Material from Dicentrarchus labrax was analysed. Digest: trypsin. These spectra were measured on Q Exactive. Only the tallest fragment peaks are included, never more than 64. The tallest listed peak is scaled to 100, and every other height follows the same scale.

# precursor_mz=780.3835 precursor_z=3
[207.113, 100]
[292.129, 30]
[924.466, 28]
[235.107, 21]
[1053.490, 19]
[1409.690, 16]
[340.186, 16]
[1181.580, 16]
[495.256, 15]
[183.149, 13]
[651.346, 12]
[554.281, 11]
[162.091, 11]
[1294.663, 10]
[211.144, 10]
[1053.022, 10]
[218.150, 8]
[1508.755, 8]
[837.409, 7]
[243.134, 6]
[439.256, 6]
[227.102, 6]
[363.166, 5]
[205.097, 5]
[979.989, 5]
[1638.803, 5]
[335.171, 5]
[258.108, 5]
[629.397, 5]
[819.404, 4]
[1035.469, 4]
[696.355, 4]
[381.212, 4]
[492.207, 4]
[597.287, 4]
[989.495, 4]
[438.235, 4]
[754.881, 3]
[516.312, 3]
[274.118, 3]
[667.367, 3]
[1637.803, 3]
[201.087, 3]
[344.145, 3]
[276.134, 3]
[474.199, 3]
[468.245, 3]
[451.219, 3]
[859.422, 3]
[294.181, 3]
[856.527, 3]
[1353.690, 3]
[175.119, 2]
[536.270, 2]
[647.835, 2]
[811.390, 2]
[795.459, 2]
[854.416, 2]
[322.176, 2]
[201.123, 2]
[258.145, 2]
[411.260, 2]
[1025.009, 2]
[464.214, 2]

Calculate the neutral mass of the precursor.
The value is 2338.129 Da, the product of (m/z − 1.00728) and 3.

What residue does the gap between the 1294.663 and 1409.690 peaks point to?
For a gap of 115.027, the match is aspartate (D), with residue mass 115.027.

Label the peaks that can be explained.
183.149: internal-PL-CO | 201.087: internal-AE | 201.123: y2-NH3 | 205.097: internal-FG | 207.113: a2 | 211.144: internal-PL | 218.150: y2 | 227.102: internal-EP | 235.107: b2 | 243.134: internal-LE | 258.108: internal-GAE | 258.145: internal-KE | 274.118: b3-H2O | 276.134: internal-FGA | 292.129: b3 | 322.176: internal-EPL-H2O | 335.171: a4 | 340.186: internal-EPL | 344.145: internal-EVD | 363.166: b4 | 381.212: y3 | 438.235: y4 | 439.256: internal-PLEV | 464.214: a5 | 474.199: b5-H2O | 492.207: b5 | 495.256: y5 | 554.281: internal-PLEVD | 647.835: y13^2 | 651.346: y7 | 667.367: internal-PLEVDL | 754.881: y15^2 | 819.404: y16^2 | 837.409: y9 | 924.466: y18^2 | 1035.469: y11-H2O | 1053.022: y21^2 | 1053.490: y11 | 1181.580: y12 | 1294.663: y13 | 1409.690: y14 | 1508.755: y15 | 1637.803: y16 | 1638.803: y16 iso1

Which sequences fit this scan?
SFGAEPLEVDLKESGEGVGGYAK
ID confidence: very strong

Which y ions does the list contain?
y2, y3, y4, y5, y7, y9, y11, y12, y13, y14, y15, y16, y18 and y21.

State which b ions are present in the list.
b2, b3, b4 and b5.